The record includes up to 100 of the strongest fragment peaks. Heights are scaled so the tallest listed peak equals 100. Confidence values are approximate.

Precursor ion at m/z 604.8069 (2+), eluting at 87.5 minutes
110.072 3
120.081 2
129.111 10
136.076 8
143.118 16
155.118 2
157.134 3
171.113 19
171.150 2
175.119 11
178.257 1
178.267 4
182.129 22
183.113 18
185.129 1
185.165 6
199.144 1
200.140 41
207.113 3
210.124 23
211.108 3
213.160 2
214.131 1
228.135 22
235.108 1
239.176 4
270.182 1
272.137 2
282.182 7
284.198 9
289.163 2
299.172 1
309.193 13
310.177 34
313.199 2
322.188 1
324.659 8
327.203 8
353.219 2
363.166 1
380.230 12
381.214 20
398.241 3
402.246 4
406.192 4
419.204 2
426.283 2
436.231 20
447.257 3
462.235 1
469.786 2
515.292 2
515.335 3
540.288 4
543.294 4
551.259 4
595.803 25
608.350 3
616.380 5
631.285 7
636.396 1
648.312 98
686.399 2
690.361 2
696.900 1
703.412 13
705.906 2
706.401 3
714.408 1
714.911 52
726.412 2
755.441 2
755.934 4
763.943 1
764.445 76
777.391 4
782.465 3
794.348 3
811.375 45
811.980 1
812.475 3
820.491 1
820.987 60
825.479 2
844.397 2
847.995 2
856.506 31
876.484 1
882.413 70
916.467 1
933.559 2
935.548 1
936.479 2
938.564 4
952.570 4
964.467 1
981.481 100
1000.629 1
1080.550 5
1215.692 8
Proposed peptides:
1. QVVAYPDNFR (very strong, 99%)
Mods: none; Molecular formula: C55H81N15O16; Precursor error: +0.6 ppm; Explained intensity: 60%; Bond coverage: 9 of 9; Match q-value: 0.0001; Source protein: Probable NADH-ubiquinone oxidoreductase protein (RHE_CH01888, Q2K911); Protein positions: 83-92; Organism: Rhizobium etli; Stretches of unproven order: none
Peaks accounted for: 120.081 imm. F | 136.076 imm. Y | 143.118 VA-CO internal | 171.113 VA internal | 171.150 VV-CO internal | 175.119 y1 | 199.144 VV internal | 200.140 a2 | 207.113 AY-CO internal | 210.124 b2-H2O | 211.108 b2-NH3 | 228.135 b2 | 235.108 AY internal | 270.182 VVA internal | 309.193 b3-H2O | 310.177 b3-NH3 | 322.188 y2 | 324.659 y5++ | 327.203 b3 | 380.230 b4-H2O | 381.214 b4-NH3 | 398.241 b4 | 406.192 y6++ | 419.204 y3-NH3 | 436.231 y3 | 543.294 b5-H2O | 551.259 y4 | 595.803 precursor-H2O++ | 631.285 y5-NH3 | 648.312 y5 | 794.348 y6-NH3 | 811.375 y6 | 882.413 y7 | 981.481 y8 | 1080.550 y9

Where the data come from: Biological source: Rhizobium etli CFN 42. Cells lysed in urea/CHAPS, reduced, alkylated with IAA, ethanol-precipitated, lysines chemically acetylated, trypsin-digested, SDC removed; nano-LC-MS/MS on Orbitrap, MaxQuant label-free identification. Recorded for this sample: strain: CFN42; material: free-living cells; setting: free-living culture; time: 6 h growth; medium: minimal medium with ammonium chloride and succinate. Peptides were generated by digestion with trypsin. These are HCD spectra acquired on LTQ.